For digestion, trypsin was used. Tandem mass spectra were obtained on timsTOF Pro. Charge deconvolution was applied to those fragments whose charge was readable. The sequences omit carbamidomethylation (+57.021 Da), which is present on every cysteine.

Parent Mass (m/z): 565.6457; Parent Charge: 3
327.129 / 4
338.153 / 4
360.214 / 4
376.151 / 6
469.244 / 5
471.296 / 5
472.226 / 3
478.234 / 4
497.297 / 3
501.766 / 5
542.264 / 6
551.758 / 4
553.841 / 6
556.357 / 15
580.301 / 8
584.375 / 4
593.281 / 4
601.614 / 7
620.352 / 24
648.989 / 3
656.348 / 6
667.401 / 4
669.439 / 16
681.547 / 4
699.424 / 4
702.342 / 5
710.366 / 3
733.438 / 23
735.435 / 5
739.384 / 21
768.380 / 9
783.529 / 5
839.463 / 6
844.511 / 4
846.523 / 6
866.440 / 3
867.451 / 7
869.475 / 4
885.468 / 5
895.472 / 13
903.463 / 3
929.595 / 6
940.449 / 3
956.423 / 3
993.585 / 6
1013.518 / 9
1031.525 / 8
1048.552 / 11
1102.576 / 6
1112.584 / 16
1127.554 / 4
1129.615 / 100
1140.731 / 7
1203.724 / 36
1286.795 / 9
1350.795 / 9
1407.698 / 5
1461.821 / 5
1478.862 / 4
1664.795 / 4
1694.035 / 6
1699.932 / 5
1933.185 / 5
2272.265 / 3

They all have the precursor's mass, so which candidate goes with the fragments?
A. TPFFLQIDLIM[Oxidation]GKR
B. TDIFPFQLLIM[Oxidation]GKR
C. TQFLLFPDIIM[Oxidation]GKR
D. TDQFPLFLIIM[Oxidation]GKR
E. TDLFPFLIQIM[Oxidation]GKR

D
Matched fragment ions of the b and y series: 2 for A, 4 for B, 2 for C, 10 for D and 2 for E.

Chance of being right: 99%
Fragment annotation:
m/z 620.35: y5
m/z 733.44: y6 +I
m/z 846.52: y7 +L
m/z 993.59: y8 +F
m/z 497.30: y8++
m/z 553.84: y9++ +L
m/z 1203.72: y10 +P
m/z 1350.80: y11 +F
m/z 1478.86: y12 +Q
m/z 702.34: b6
m/z 556.36: y5-CH4SO
m/z 669.44: y6-CH4SO
m/z 929.60: y8-CH4SO
m/z 1286.80: y11-CH4SO
m/z 1461.82: y12-NH3
m/z 327.13: b3-H2O
m/z 471.30: internal-PLFL
m/z 584.38: internal-PLFLI